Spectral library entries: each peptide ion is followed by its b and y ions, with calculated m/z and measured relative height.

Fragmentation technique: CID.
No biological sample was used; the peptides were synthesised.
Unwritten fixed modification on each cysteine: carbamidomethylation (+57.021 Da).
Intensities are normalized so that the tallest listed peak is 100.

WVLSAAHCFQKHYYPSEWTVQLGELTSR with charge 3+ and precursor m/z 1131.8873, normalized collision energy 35
363.199 <2%> <y3>
399.239 <1%> <b3>
452.248 <1%> <y8 2+>
476.283 <6%> <y4>
486.271 <2%> <b4>
501.783 <1%> <y9 2+>
557.308 <1%> <b5>
600.785 <1%> <b10 2+>
605.325 <4%> <y5>
628.345 <2%> <b6>
662.347 <20%> <y6>
733.362 <2%> <b12 2+>
765.404 <8%> <b7>
775.431 <14%> <y7>
801.910 <13%> <y14 2+>
814.893 <32%> <b13 2+>
883.441 <14%> <y15 2+>
896.425 <100%> <b14 2+>
903.489 <27%> <y8>
925.435 <6%> <b8>
944.951 <9%> <b15 2+>
964.973 <2%> <y16 2+>
988.467 <7%> <b16 2+>
1002.558 <20%> <y9>
1033.503 <26%> <y17 2+>
1052.989 <25%> <b17 2+>
1072.503 <10%> <b9>
1097.550 <14%> <y18 2+>
1103.605 <28%> <y10>
1146.028 <4%> <b18 2+>
1161.579 <4%> <y19 2+>
1196.552 <10%> <b19 2+>
1200.562 <15%> <b10>
1235.114 <12%> <y20 2+>
1246.086 <13%> <b20 2+>
1289.685 <22%> <y11>
1310.115 <14%> <b21 2+>
1315.129 <19%> <y21 2+>
1328.657 <20%> <b11>
1366.658 <19%> <b22 2+>
1383.658 <33%> <y22 2+>
1395.168 <5%> <b23 2+>
1418.727 <15%> <y12>
1454.695 <12%> <y24 2+>
1459.690 <10%> <b24 2+>
1465.716 <2%> <b12>
1498.211 <23%> <y25 2+>
1505.759 <8%> <y13>
1516.232 <3%> <b25 2+>
1554.753 <25%> <y26 2+>
1566.755 <3%> <b26 2+>
1602.812 <95%> <y14>
1604.288 <68%> <y27 2+>
1610.271 <2%> <b27 2+>
1628.779 <6%> <b13>
1765.875 <25%> <y15>
1791.842 <6%> <b14>
1928.939 <7%> <y16>

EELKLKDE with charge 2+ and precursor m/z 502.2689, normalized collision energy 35
259.092 <33%> <b2>
263.087 <50%> <y2>
373.226 <100%> <y6 2+>
391.182 <67%> <y3>
428.742 <100%> <b7 2+>
437.748 <33%> <y7 2+>
632.361 <50%> <y5>
745.445 <83%> <y6>

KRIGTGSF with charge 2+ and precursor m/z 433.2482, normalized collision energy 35
166.086 <100%> <y1>
253.118 <43%> <y2>
278.682 <3%> <b5 2+>
285.203 <34%> <b2>
307.193 <6%> <b6 2+>
310.140 <14%> <y3>
350.709 <71%> <b7 2+>
398.287 <20%> <b3>
411.187 <20%> <y4>
455.309 <11%> <b4>
468.209 <9%> <y5>
556.357 <20%> <b5>
581.293 <37%> <y6>
613.378 <43%> <b6>
700.410 <37%> <b7>
737.394 <37%> <y7>

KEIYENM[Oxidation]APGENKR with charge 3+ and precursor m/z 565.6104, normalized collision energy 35
175.119 <2%> <y1>
258.145 <2%> <b2>
303.214 <1%> <y2>
350.690 <43%> <y6 2+>
371.229 <5%> <b3>
386.209 <6%> <y7 2+>
389.193 <3%> <b6 2+>
417.257 <6%> <y3>
459.727 <3%> <y8 2+>
462.710 <37%> <b7 2+>
498.229 <5%> <b8 2+>
516.748 <9%> <y9 2+>
534.292 <13%> <b4>
546.299 <3%> <y4>
581.269 <4%> <y10 2+>
603.321 <10%> <y5>
662.801 <13%> <y11 2+>
663.335 <19%> <b5>
700.374 <96%> <y6>
719.343 <59%> <y12 2+>
760.856 <3%> <b13 2+>
771.411 <11%> <y7>
777.378 <10%> <b6>
783.865 <100%> <y13 2+>
924.413 <7%> <b7>
995.450 <7%> <b8>

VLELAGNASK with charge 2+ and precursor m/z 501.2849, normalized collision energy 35
213.160 <41%> <b2>
234.145 <6%> <y2>
305.182 <4%> <y3>
342.202 <26%> <b3>
395.209 <9%> <y8 2+>
419.225 <6%> <y4>
451.751 <8%> <y9 2+>
455.286 <24%> <b4>
476.246 <70%> <y5>
526.324 <33%> <b5>
547.283 <53%> <y6>
583.345 <3%> <b6>
660.367 <45%> <y7>
697.388 <1%> <b7>
768.425 <4%> <b8>
789.410 <100%> <y8>
855.457 <3%> <b9>
902.494 <4%> <y9>

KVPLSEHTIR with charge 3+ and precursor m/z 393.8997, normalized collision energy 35
175.119 <1%> <y1>
228.171 <4%> <b2>
263.658 <3%> <y4 2+>
371.696 <1%> <y6 2+>
389.251 <2%> <y3>
428.238 <2%> <y7 2+>
476.764 <100%> <y8 2+>
526.310 <18%> <y4>
742.384 <6%> <y6>

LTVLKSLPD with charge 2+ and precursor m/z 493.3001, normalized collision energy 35
215.139 <31%> <b2>
231.098 <55%> <y2>
314.207 <5%> <b3>
344.182 <2%> <y3>
386.234 <18%> <y7 2+>
426.781 <8%> <b8 2+>
427.292 <17%> <b4>
431.214 <4%> <y4>
436.758 <33%> <y8 2+>
555.386 <4%> <b5>
559.309 <29%> <y5>
642.419 <3%> <b6>
672.393 <50%> <y6>
755.503 <61%> <b7>
771.461 <100%> <y7>
872.509 <7%> <y8>

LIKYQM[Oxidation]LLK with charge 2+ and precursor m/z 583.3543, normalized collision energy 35
227.175 <4%> <b2>
260.197 <2%> <y2>
355.270 <2%> <b3>
373.281 <1%> <y3>
453.760 <2%> <b7 2+>
470.270 <100%> <y7 2+>
518.334 <7%> <b4>
520.316 <4%> <y4>
526.812 <16%> <y8 2+>
646.392 <2%> <b5>
648.375 <10%> <y5>
793.428 <6%> <b6>
811.438 <50%> <y6>
906.512 <4%> <b7>
939.533 <33%> <y7>
1019.596 <10%> <b8>

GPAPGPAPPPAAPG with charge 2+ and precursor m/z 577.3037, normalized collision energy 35
173.092 <16%> <y2>
226.119 <3%> <b3>
244.129 <5%> <y3>
380.193 <2%> <b5>
412.219 <1%> <y5>
477.246 <2%> <b6>
509.272 <2%> <y6>
548.283 <30%> <b7>
606.325 <29%> <y7>
645.336 <2%> <b8>
742.388 <1%> <b9>
774.414 <2%> <y9>
910.478 <10%> <b11>
928.489 <12%> <y11>
981.515 <100%> <b12>

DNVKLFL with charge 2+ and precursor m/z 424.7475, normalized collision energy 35
132.102 <27%> <y1>
229.124 <2%> <b4 2+>
230.077 <64%> <b2>
260.678 <4%> <y4 2+>
279.170 <23%> <y2>
310.213 <3%> <y5 2+>
329.146 <36%> <b3>
359.200 <14%> <b6 2+>
367.234 <8%> <y6 2+>
392.254 <14%> <y3>
457.241 <6%> <b4>
520.349 <85%> <y4>
570.325 <30%> <b5>
619.418 <82%> <y5>
717.393 <100%> <b6>

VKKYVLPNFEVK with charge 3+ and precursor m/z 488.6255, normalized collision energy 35
147.113 <2%> <y1>
228.171 <7%> <b2>
246.181 <27%> <y2>
260.168 <3%> <b4 2+>
261.650 <2%> <y4 2+>
309.702 <2%> <b5 2+>
318.671 <1%> <y5 2+>
356.266 <3%> <b3>
366.244 <52%> <b6 2+>
367.198 <95%> <y6 2+>
375.224 <14%> <y3>
414.771 <16%> <b7 2+>
423.740 <16%> <y7 2+>
471.792 <11%> <b8 2+>
473.274 <10%> <y8 2+>
519.329 <7%> <b4>
522.292 <10%> <y4>
545.326 <5%> <b9 2+>
554.805 <3%> <y9 2+>
609.848 <71%> <b10 2+>
618.397 <32%> <b5>
636.335 <11%> <y5>
659.382 <11%> <b11 2+>
682.900 <17%> <y11 2+>
731.481 <34%> <b6>
733.388 <100%> <y6>
846.472 <6%> <y7>